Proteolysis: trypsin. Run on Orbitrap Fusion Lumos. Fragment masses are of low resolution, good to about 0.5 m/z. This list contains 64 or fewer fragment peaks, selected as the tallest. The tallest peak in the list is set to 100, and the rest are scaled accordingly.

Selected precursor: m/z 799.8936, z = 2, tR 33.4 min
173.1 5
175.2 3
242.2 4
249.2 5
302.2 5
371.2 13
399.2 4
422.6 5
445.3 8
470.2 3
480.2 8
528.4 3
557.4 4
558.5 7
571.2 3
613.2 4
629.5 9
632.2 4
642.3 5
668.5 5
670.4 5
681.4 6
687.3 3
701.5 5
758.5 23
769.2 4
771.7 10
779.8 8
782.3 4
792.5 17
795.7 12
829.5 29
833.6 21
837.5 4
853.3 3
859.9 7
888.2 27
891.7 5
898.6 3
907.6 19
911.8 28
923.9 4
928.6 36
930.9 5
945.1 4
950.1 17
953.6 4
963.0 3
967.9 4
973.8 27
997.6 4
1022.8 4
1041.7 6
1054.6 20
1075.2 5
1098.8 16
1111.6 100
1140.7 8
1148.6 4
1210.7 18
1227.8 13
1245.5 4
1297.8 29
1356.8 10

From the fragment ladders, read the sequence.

Neutral precursor mass: 1597.773 Da, from m/z 799.8936 at charge 2+.

y series, C-terminal residue first, counted from water plus a proton (19.018):
y1 175.2: +156.2 = R
y? 445.3: +270.1 = maybe N + R; order not shown
y? 558.5: +113.2 = L/I
y? 629.5: +71.0 = A
y? 792.5: +163.0 = Y
y? 907.6: +115.1 = D
y? 1054.6: +147.0 = F
y? 1111.6: +57.0 = G
y? 1210.7: +99.1 = V
y? 1297.8: +87.1 = S
Delta mass, final y ion to intact peptide (MH+): 301.0 = maybe D + W; order not shown

Take a proton (1.007) as the start and read the b series from the N-terminus:
b2 173.1: +172.1 = maybe A + T, or D + G; order not shown
b3 302.2: +129.1 = E

From these steps alone: [172.1 Da]ESVGFDYAL[270.1 Da]R. Leu and Ile weigh the same, so both are written L.

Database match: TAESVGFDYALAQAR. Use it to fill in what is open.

TA weighs 172.085, for the gap of 172.1.
AQA weighs 270.133, for the gap of 270.1.
The whole peptide comes to 1597.774 Da, against 1597.773 measured.

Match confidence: 99%
Interpreted peaks:
mz,ion
173.1,b2
175.2,y1
302.2,b3
371.2,b4-H2O
445.3,y4
470.2,b5-H2O
558.5,y5
629.5,y6
792.5,y7
907.6,y8
1054.6,y9
1111.6,y10
1210.7,y11
1297.8,y12